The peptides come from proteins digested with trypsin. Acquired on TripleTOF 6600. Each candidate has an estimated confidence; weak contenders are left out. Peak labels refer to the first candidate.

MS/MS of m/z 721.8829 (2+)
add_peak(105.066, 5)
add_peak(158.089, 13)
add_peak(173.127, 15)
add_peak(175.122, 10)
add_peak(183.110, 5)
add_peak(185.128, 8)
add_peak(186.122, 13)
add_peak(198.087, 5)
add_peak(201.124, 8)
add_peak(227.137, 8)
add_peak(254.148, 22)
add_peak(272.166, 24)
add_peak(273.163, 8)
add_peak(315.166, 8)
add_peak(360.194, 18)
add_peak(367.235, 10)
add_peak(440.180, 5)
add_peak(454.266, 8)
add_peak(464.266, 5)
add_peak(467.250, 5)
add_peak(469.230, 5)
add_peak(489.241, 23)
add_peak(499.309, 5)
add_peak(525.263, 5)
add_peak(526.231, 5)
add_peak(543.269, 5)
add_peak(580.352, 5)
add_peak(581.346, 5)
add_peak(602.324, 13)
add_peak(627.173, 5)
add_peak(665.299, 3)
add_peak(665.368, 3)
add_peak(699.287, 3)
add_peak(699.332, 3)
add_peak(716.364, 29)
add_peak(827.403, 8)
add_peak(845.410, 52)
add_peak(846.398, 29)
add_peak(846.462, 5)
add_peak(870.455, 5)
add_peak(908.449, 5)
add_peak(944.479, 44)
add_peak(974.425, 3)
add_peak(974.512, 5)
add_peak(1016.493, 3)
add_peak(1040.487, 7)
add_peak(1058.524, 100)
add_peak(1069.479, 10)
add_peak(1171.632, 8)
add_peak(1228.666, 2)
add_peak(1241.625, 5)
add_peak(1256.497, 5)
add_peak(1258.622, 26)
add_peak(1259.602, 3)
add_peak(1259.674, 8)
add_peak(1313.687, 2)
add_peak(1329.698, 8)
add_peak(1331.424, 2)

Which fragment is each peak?
int. SI-CO at 173.127, y1 at 175.122, b2 at 185.128, int. SI at 201.124, b3-H2O at 254.148, b3 at 272.166, int. SIN at 315.166, y3 at 360.194, b4-H2O at 367.235, y4 at 489.241, b6-H2O at 580.352, y5 at 602.324, y6-NH3 at 699.332, y6 at 716.364, y7-H2O at 827.403, y7 at 845.410, y8 at 944.479, y9 at 1058.524, y11-NH3 at 1241.625, y11 at 1258.622, y12 at 1329.698

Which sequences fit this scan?
1. LASINVENIEANR [0.99]

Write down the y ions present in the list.
y1, y3, y4, y5, y6, y7, y8, y9, y11 and y12.

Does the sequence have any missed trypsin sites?
No site was missed.